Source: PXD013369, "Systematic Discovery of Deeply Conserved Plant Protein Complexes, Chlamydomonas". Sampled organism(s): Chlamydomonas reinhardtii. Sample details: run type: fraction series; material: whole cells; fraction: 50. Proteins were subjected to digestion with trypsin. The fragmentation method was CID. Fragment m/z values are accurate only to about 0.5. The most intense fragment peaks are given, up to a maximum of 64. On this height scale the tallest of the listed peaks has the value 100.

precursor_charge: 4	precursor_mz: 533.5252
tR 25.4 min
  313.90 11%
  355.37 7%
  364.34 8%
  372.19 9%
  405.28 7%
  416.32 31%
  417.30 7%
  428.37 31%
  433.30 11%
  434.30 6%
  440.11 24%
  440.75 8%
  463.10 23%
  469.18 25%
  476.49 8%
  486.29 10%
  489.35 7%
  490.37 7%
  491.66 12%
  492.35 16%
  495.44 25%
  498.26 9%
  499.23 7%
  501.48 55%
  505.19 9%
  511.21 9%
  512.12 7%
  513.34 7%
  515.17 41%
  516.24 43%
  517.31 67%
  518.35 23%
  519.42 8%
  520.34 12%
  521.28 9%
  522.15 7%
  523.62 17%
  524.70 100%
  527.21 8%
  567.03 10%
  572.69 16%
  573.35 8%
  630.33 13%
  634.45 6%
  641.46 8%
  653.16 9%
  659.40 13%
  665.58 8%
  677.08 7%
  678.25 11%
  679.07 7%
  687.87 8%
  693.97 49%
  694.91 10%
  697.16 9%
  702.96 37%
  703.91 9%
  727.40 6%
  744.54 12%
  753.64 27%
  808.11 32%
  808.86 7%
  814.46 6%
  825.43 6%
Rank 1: HHDHVLATHGPDSPLTGLAR 99%
Theoretical neutral mass: 2130.0719 Da | Error: -0.1 ppm | Share of listed intensity explained: 48% | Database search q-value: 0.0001 | Species: Chlamydomonas reinhardtii | Order taken from the database: H1-H4, A7-H9, G10-D12, G17-R20
Fragment assignments:
mz,ion
416.32,y4+
517.31,y5+ +T
630.33,y6+ +L
727.40,y7+ +P
364.34,y7++
814.46,y8+ +S
697.16,y14++
753.64,y15++ +L
527.21,b4+
313.90,b5++ +V
524.70,b9++
659.40,b12++ +GPD
702.96,b13++ +S
501.48,b14+++ +P
808.11,b15++ +L
372.19,b3-H2O+
693.97,b13-H2O++
417.30,y4+ 13C
518.35,y5+ 13C